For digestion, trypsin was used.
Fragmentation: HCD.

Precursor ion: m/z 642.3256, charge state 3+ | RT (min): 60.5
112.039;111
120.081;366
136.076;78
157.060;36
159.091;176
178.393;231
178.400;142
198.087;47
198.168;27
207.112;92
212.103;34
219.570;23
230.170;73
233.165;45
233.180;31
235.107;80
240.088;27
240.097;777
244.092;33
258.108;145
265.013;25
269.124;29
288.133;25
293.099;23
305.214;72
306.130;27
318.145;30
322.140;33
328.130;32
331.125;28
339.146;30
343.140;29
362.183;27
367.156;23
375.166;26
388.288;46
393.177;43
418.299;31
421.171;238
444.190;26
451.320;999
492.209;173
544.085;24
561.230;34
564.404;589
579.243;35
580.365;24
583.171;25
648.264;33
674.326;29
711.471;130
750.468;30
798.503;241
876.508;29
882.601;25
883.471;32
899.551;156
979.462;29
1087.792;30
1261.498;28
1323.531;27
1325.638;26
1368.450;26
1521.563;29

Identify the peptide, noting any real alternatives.
[Acetyl]-SQYASSSSWTSFLK[TMTpro], probability 99%

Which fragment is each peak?
F immonium (120.081), Y immonium (136.076), W immonium (159.091), internal YA-CO (207.112), internal YA (235.107), b2-H2O (240.097), b2 (258.108), internal WT (288.133), intact tag (305.214), internal YAS (322.140), internal SWT (375.166), a3 (393.177), b3 (421.171), y1 (451.320), b4 (492.209), b5-H2O (561.230), y2 (564.404), b5 (579.243), b6-H2O (648.264), y3 (711.471), y4 (798.503), y5 (899.551)

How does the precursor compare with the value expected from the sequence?
theoretical_mz=642.3252; error=+0.6 ppm.

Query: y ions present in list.
y1, y2, y3, y4 and y5.

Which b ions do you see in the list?
b2, b3, b4 and b5.

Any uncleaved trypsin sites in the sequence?
It has none.